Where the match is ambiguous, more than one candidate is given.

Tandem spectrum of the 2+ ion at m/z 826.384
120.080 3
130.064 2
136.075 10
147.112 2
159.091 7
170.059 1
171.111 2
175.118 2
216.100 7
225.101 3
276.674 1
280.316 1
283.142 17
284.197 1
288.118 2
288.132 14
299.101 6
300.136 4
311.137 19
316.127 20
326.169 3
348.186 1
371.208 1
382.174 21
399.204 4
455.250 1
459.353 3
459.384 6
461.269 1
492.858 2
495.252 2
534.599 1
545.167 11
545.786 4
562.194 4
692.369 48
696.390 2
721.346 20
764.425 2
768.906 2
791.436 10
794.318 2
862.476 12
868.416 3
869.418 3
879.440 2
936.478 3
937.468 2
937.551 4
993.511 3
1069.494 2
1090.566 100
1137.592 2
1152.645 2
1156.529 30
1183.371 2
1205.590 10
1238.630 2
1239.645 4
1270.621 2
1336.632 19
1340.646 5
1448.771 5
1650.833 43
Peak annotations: 175.118 y1, 692.369 y6, 791.436 y7, 862.476 y8, 993.511 y9, 1090.566 y10, 545.786 y10^2+, 1205.590 y11, 1336.632 y12, 316.127 b2, 562.194 b4, 288.132 a2, 171.111 int. AV, 300.136 int. PMA, 399.204 int. PMAV, 136.075 Y immonium, 159.091 W immonium
Proposed sequence: WEMDPMAVPYAVSR
Confidence: 99%
Close rivals: none
Modifications: none; Formula: C74H110N18O21S2; Calculated mass: 1650.7534 Da; Intensity explained: 51%; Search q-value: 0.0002; Precursor neutral mass: 1650.753 Da

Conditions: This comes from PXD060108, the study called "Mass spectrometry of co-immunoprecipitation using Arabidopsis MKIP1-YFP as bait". The sample under study is from Arabidopsis thaliana. Sample conditions: strain: Col-0; extract: anti-YFP co-immunoprecipitate. Proteins were digested with trypsin. Mass spectrometer: Q Exactive. Fragments with a clear isotope pattern were recalculated as singly charged ions.